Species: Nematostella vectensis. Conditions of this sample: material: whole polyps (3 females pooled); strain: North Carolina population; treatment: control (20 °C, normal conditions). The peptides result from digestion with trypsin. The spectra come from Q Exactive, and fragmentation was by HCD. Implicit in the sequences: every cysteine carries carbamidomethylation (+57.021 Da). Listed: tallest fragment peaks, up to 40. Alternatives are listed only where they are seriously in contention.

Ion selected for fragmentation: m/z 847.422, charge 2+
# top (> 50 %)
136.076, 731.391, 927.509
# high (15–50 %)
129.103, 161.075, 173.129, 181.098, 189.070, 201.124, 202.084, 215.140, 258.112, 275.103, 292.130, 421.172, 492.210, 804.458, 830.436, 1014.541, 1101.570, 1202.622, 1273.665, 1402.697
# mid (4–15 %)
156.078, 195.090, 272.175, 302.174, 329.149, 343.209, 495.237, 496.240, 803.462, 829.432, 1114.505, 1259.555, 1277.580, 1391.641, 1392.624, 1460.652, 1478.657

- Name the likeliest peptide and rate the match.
  YQEATSSPVPGSFAPR - 99%

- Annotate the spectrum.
  immonium Y at 136.076, y2 at 272.175, b2-NH3 at 275.103, b2 at 292.130, internal QEA at 329.149, y3 at 343.209, b3 at 421.172, b4 at 492.210, y7 at 731.391, y9 at 927.509, y10 at 1014.541, y11 at 1101.570, y12 at 1202.622, y13 at 1273.665, y14 at 1402.697